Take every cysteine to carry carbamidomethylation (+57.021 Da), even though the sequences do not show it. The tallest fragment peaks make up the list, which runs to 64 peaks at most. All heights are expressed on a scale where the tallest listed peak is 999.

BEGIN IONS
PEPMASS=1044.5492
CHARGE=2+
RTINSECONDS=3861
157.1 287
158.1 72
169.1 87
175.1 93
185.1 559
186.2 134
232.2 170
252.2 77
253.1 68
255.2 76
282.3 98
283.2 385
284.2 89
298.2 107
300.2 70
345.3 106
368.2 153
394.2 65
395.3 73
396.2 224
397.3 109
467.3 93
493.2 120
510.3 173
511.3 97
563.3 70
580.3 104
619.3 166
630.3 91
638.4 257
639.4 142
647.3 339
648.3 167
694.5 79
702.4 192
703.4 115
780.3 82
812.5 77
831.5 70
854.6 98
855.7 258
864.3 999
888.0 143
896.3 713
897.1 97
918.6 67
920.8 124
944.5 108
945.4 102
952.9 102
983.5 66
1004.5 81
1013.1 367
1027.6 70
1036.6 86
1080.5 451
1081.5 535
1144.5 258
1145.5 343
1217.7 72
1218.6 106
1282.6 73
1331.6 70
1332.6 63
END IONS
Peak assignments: a2 or y1-H2O (157.1), y1 (175.1), b2 (185.1), y2 (232.2), b3 (298.2), y3 (345.3), b4 (395.3), b6-NH3 (563.3), b6 (580.3), y6 (702.4), y6 isotope (703.4), y7 (831.5), y16^2 (896.3), y8 (918.6), b9 (944.5), y10 (1144.5)
Plausible peptides:
- AIIPANINHPESEPM[+15.9949]IIGR (confident)
Chemical formula: C91H150N26O28S; Intensity explained: 28%; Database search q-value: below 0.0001; Precursor neutral mass: 2087.084 Da

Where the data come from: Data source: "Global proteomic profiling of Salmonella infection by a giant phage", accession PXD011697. Sample: Salmonella phage SPN3US. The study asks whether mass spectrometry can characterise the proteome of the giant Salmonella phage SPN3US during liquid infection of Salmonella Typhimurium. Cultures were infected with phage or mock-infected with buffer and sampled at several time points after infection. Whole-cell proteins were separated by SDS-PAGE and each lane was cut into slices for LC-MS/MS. Sample conditions: material: cells; medium: M9CA medium with glucose. The digestion used trypsin. Instrument = Orbitrap Fusion Lumos. Fragment m/z values are accurate only to about 0.5.